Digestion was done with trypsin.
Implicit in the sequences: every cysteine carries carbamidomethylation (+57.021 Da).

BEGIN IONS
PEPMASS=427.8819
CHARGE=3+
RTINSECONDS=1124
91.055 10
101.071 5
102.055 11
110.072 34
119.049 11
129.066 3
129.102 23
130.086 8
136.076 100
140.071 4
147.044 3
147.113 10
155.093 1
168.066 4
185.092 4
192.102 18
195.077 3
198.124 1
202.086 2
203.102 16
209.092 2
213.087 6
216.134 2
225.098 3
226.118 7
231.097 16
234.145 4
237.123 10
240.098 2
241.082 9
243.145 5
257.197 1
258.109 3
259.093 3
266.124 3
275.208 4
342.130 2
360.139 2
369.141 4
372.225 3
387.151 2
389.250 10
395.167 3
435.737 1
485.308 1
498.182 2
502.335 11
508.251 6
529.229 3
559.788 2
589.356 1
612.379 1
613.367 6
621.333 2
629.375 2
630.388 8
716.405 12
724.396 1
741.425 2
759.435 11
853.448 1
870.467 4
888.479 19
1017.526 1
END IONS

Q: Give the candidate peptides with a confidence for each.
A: TEYEQEVKQK
Confidence: strong, 95%

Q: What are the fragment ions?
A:
147.113	y1+
502.335	y4+
759.435	y6+
888.479	y7+
231.097	b2+
129.102	y1-H2O+
130.086	y1-NH3+
485.308	y4-NH3+
613.367	y5-H2O+
741.425	y6-H2O+
870.467	y7-H2O+
435.737	y7-H2O++
213.087	b2-H2O+
203.102	a2+
240.098	int EQ-H2O
258.109	int EQ
369.141	int EQE-H2O
387.151	int EQE
101.071	imm Q
102.055	imm E
136.076	imm Y

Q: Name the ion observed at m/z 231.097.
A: The signal at m/z 231.097 is annotated b2+: the first 2 residues (TE), charge 1+.

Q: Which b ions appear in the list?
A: b2.